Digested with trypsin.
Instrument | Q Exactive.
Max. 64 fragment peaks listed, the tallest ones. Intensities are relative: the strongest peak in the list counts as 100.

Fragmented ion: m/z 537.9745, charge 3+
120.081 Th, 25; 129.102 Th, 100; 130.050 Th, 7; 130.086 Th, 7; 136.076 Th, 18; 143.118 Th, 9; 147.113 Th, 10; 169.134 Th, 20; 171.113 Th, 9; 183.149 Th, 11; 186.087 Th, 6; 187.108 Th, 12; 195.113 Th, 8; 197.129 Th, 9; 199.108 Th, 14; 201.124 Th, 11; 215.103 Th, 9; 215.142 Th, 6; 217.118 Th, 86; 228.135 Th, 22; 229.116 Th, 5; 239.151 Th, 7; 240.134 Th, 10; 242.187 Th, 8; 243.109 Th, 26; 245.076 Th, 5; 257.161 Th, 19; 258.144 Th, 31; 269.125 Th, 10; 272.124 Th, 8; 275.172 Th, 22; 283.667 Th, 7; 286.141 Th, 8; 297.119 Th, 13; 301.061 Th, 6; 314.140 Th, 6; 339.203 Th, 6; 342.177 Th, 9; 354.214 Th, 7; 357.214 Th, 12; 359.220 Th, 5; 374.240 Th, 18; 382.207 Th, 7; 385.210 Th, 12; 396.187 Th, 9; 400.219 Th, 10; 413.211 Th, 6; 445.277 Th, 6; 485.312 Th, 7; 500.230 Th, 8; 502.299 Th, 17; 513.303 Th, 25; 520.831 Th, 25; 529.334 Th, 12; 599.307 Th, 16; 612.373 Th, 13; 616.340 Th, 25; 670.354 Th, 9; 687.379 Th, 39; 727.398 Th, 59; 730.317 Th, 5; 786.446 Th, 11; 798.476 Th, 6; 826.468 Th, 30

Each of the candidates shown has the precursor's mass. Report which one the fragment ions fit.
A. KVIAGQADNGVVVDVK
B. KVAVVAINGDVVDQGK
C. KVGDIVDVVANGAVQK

C, peptide KVGDIVDVVANGAVQK. In terms of matched b and y ions, the counts are 1 for A, 1 for B and 13 for C.

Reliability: very high
What each peak is: 129.102 -> y1-H2O; 130.086 -> y1-NH3; 147.113 -> y1; 228.135 -> internal GAV; 243.109 -> internal ANG; 257.161 -> y2-H2O; 258.144 -> y2-NH3; 272.124 -> internal VGD; 275.172 -> y2; 286.141 -> internal GDI; 342.177 -> internal VANG; 357.214 -> y3-NH3; 374.240 -> y3; 382.207 -> b4-H2O; 385.210 -> y8-NH3 2+; 400.219 -> b4; 445.277 -> y4; 485.312 -> a5; 502.299 -> y5; 513.303 -> b5; 612.373 -> b6; 616.340 -> y6; 670.354 -> y7-NH3; 687.379 -> y7; 727.398 -> b7; 786.446 -> y8; 798.476 -> a8; 826.468 -> b8